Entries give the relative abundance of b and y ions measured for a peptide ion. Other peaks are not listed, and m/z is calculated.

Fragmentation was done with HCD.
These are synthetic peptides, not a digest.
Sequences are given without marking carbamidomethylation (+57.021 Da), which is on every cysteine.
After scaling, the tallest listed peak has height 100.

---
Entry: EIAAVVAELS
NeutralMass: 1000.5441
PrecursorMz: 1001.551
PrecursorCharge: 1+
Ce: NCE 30
x: [219.134, 243.134, 314.171, 385.208, 484.277, 583.345, 654.382, 783.425]
rel_int: [6, 19, 42, 100, 96, 41, 34, 19]
ann: ["y2+", "b2+", "b3+", "b4+", "b5+", "b6+", "b7+", "b8+"]

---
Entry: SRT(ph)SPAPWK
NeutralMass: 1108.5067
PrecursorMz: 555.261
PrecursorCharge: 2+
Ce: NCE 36
x: [147.113, 244.140, 305.123, 333.192, 340.642, 389.168, 425.154, 430.245, 501.282, 512.186, 598.335, 609.239, 680.276, 685.367, 777.329, 963.408]
rel_int: [41, 8, 4, 26, 4, 6, 10, 51, 4, 6, 6, 2, 100, 7, 2, 11]
ann: ["y1+", "b2+", "b5++", "y2+", "b6++", "b7++", "b3+", "y3+", "y4+", "b4+", "y5+", "b5+", "b6+", "y6+", "b7+", "b8+"]

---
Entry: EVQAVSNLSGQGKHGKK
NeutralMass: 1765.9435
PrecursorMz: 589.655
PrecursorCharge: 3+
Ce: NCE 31
x: [147.113, 229.118, 275.208, 332.229, 357.177, 428.214, 469.288, 577.325, 620.841, 670.376, 705.894, 769.924, 1153.644, 1240.676]
rel_int: [5, 8, 1, 4, 6, 5, 5, 15, 100, 57, 69, 40, 2, 3]
ann: ["y1+", "b2+", "y2+", "y3+", "b3+", "b4+", "y4+", "y11++", "y12++", "y13++", "y14++", "y15++", "y11+", "y12+"]

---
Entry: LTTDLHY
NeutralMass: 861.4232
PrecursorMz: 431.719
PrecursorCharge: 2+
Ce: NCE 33
x: [182.081, 215.139, 319.140, 432.224, 547.251, 648.299, 749.346]
rel_int: [12, 16, 100, 30, 14, 42, 32]
ann: ["y1+", "b2+", "y2+", "y3+", "y4+", "y5+", "y6+"]

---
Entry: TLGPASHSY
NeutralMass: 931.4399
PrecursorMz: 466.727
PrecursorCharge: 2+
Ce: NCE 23
x: [215.139, 269.113, 272.160, 331.151, 359.661, 406.172, 416.203, 493.204, 564.241, 661.294, 718.315, 831.400]
rel_int: [32, 1, 7, 7, 16, 2, 4, 2, 2, 13, 100, 2]
ann: ["b2+", "y2+", "b3+", "y6++", "y7++", "y3+", "y8++", "y4+", "y5+", "y6+", "y7+", "y8+"]

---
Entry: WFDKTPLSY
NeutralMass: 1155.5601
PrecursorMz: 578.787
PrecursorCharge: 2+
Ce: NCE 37
x: [182.081, 269.113, 334.155, 382.197, 388.192, 449.182, 479.250, 577.277, 580.298, 678.325, 708.393, 775.377, 823.420, 888.461, 970.488]
rel_int: [100, 73, 8, 5, 3, 6, 46, 5, 8, 12, 2, 2, 6, 1, 3]
ann: ["y1+", "y2+", "b2+", "y3+", "b6++", "b3+", "y4+", "b4+", "y5+", "b5+", "y6+", "b6+", "y7+", "b7+", "y8+"]

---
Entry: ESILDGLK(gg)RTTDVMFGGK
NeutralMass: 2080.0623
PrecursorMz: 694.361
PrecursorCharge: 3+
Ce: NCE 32
x: [147.113, 204.134, 217.082, 261.156, 330.166, 408.224, 539.265, 556.282, 558.277, 638.333, 677.351, 733.893, 753.360, 762.404, 819.917, 854.408, 876.459, 933.001, 976.517, 1111.556]
rel_int: [4, 6, 11, 16, 7, 13, 6, 6, 2, 11, 11, 9, 4, 64, 100, 3, 71, 15, 5, 2]
ann: ["y1+", "y2+", "b2+", "y3+", "b3+", "y4+", "y5+", "y10++", "b5+", "y6+", "y11++", "y12++", "y7+", "y13++", "y14++", "y8+", "y15++", "y16++", "y17++", "y10+"]

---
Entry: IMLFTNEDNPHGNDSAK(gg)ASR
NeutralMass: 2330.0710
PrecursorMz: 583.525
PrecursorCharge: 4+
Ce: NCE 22
x: [245.132, 288.167, 323.685, 333.188, 358.216, 367.201, 494.894, 505.284, 575.923, 578.776, 609.605, 627.303, 646.363, 658.628, 684.324, 690.650, 696.323, 740.003, 741.838, 742.335, 799.849, 806.359, 863.380, 913.904, 987.438]
rel_int: [37, 2, 1, 4, 11, 1, 1, 3, 8, 5, 30, 4, 1, 61, 3, 32, 100, 15, 9, 5, 2, 6, 14, 29, 6]
ann: ["b2+", "y4++", "y5++", "y3+", "b3+", "y6++", "y13+++", "b4+", "y15+++", "y10++", "y16+++", "y11++", "y5+", "y17+++", "y12++", "b18+++", "y18+++", "y19+++", "y13++", "b13++", "b14++", "y14++", "y15++", "y16++", "y17++"]

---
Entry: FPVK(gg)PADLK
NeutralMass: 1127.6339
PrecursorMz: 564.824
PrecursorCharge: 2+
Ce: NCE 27
x: [147.113, 245.128, 260.197, 344.197, 375.224, 442.764, 491.290, 543.314, 586.335, 754.425, 785.452, 869.452, 884.520, 981.573, 982.536]
rel_int: [14, 13, 68, 5, 2, 7, 100, 37, 27, 1, 24, 55, 31, 9, 13]
ann: ["y1+", "b2+", "y2+", "b3+", "y3+", "y7++", "y8++", "y5+", "b4+", "b6+", "y6+", "b7+", "y7+", "y8+", "b8+"]

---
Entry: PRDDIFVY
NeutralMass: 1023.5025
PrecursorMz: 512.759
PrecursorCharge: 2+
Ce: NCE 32
x: [182.081, 242.611, 254.161, 281.150, 484.215, 597.299, 744.367, 843.436]
rel_int: [41, 2, 3, 9, 24, 48, 100, 26]
ann: ["y1+", "b4++", "b2+", "y2+", "b4+", "b5+", "b6+", "b7+"]

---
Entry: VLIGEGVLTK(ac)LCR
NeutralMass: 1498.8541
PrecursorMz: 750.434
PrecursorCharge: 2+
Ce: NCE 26
x: [175.119, 213.160, 326.244, 335.150, 383.265, 416.739, 448.234, 512.308, 559.305, 569.329, 587.816, 618.339, 644.358, 668.398, 700.900, 719.387, 781.482, 832.471, 882.529, 931.539, 988.561, 1052.635, 1117.603, 1165.719, 1174.625, 1287.709]
rel_int: [6, 57, 10, 17, 7, 2, 18, 9, 2, 12, 10, 21, 58, 15, 7, 55, 6, 89, 2, 19, 69, 3, 21, 3, 100, 35]
ann: ["y1+", "b2+", "b3+", "y2+", "b4+", "y6++", "y3+", "b5+", "y9++", "b6+", "y10++", "y4+", "y11++", "b7+", "y12++", "y5+", "b8+", "y6+", "b9+", "y7+", "y8+", "b10+", "y9+", "b11+", "y10+", "y11+"]

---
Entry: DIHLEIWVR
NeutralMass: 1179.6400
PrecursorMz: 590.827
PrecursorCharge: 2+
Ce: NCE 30
x: [175.119, 229.118, 274.187, 366.177, 460.267, 476.772, 479.261, 533.314, 573.351, 608.304, 702.393, 721.388, 815.477, 952.536]
rel_int: [11, 1, 2, 37, 8, 100, 7, 9, 11, 8, 42, 2, 53, 16]
ann: ["y1+", "b2+", "y2+", "b3+", "y3+", "y7++", "b4+", "y8++", "y4+", "b5+", "y5+", "b6+", "y6+", "y7+"]